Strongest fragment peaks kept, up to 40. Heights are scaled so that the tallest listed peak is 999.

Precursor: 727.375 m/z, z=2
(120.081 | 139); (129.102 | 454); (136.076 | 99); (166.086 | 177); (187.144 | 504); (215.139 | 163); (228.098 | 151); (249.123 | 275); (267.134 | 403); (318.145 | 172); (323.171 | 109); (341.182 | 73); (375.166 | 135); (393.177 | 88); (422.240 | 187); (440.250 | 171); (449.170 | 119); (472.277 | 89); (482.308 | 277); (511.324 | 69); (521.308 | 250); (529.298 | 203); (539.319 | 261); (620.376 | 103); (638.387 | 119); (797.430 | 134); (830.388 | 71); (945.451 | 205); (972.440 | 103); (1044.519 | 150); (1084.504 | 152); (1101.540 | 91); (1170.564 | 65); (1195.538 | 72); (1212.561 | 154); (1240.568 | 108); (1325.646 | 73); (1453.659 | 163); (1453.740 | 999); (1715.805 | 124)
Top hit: KIQGDDWEPRPL
Confidence: probable, 90%
Elemental formula: C65H100N18O20; Calculated mass: 1452.7361 Da; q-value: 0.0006; Protein: BAG family molecular chaperone regulator 3 (BAG3, O95817); Organism: Homo sapiens; Neutral mass: 1452.735 Da
Ions assigned:
| m/z | ion |
|---|---|
| 482.31 | y_4 |
| 797.43 | y_6 |
| 972.44 | b_8 |
| 1084.50 | y_9 |
| 1195.54 | y_10-NH3 |
| 1212.56 | y_10 |
| 1325.65 | y_11 |
| 1453.74 | p |

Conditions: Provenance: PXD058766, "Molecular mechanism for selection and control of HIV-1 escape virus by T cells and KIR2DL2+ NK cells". Species listed for the study: Homo sapiens and Human immunodeficiency virus 1. Recorded for this sample: strain: CD4.221-C*12:02; material: B lymphoblastoid cells; treatment: HIV-1 NL4-3 PolV472A infection; genotype: virus Pol V472A mutant; time: 3 days post infection; extract: HLA class I peptides (W6/32 immunoprecipitation); fraction: odd fraction pool. No enzymatic digestion preceded the measurement of these peptides. For these measurements the instrument was Q Exactive HF.